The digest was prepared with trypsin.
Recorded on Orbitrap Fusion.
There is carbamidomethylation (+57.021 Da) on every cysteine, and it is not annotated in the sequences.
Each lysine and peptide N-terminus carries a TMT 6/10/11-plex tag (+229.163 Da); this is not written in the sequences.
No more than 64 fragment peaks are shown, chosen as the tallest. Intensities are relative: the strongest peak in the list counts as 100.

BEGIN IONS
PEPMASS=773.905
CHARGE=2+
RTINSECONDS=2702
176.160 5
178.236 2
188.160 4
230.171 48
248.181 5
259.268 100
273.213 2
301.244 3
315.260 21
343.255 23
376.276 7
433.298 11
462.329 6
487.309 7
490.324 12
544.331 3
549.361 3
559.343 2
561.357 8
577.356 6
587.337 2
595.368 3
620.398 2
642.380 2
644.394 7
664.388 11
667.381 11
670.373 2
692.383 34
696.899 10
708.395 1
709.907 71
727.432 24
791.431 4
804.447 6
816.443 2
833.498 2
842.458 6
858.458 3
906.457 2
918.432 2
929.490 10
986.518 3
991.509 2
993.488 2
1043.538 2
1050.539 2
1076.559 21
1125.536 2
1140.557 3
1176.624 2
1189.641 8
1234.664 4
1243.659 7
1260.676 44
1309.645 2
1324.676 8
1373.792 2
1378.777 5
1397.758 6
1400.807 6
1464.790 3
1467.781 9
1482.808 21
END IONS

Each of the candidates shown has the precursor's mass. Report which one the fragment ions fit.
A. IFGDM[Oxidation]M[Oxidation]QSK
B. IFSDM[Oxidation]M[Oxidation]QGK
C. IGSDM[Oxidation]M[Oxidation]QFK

The answer is B. The number of matched b and y ions is 3 for A, 8 for B and 3 for C.

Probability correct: 99%
Fragment matches: y1 (376.276), y2 (433.298), y3 (561.357), y4 (708.395), b1 (343.255), b2 (490.324), b3 (577.356), b4 (692.383), y3-NH3 (544.331), y4-CH4SO (644.394), y5-CH4SO (791.431), y6-CH4SO (906.457), y7-CH4SO (993.488), y8-CH4SO (1140.557), b3-H2O (559.343), a1 (315.260), a2 (462.329), a3 (549.361), a4 (664.388), tag ion (230.171)